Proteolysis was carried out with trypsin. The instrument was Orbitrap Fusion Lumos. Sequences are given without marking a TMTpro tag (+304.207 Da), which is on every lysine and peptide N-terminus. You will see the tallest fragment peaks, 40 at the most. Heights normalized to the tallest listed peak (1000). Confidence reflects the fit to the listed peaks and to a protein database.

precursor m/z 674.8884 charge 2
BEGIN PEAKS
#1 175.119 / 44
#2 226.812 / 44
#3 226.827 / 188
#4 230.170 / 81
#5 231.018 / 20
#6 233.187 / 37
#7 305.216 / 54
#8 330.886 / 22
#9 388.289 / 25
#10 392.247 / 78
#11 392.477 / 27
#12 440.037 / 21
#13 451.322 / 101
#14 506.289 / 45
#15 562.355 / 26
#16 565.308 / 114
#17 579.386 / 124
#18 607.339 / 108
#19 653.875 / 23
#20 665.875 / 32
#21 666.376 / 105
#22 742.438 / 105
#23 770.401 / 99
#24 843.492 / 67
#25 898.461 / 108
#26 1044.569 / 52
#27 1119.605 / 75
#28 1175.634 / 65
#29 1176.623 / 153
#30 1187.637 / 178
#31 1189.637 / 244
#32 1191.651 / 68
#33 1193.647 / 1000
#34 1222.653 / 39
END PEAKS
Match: SNYTAGK
Posterior probability: 0.75
Could also be: SNTYAGK, probability 0.10
Peak assignments for the leading candidate:
BEGIN PEAKS
#1 175.119 / 44 <unassigned>
#2 226.812 / 44 <unassigned>
#3 226.827 / 188 <unassigned>
#4 230.170 / 81 <unassigned>
#5 231.018 / 20 <unassigned>
#6 233.187 / 37 <unassigned>
#7 305.216 / 54 <whole tag>
#8 330.886 / 22 <unassigned>
#9 388.289 / 25 <unassigned>
#10 392.247 / 78 <b1>
#11 392.477 / 27 <unassigned>
#12 440.037 / 21 <unassigned>
#13 451.322 / 101 <y1>
#14 506.289 / 45 <b2>
#15 562.355 / 26 <y3-NH3>
#16 565.308 / 114 <unassigned>
#17 579.386 / 124 <y3>
#18 607.339 / 108 <unassigned>
#19 653.875 / 23 <unassigned>
#20 665.875 / 32 <unassigned>
#21 666.376 / 105 <precursor-NH3²⁺>
#22 742.438 / 105 <unassigned>
#23 770.401 / 99 <b4>
#24 843.492 / 67 <y5>
#25 898.461 / 108 <b6>
#26 1044.569 / 52 <unassigned>
#27 1119.605 / 75 <unassigned>
#28 1175.634 / 65 <unassigned>
#29 1176.623 / 153 <unassigned>
#30 1187.637 / 178 <unassigned>
#31 1189.637 / 244 <unassigned>
#32 1191.651 / 68 <unassigned>
#33 1193.647 / 1000 <unassigned>
#34 1222.653 / 39 <unassigned>
END PEAKS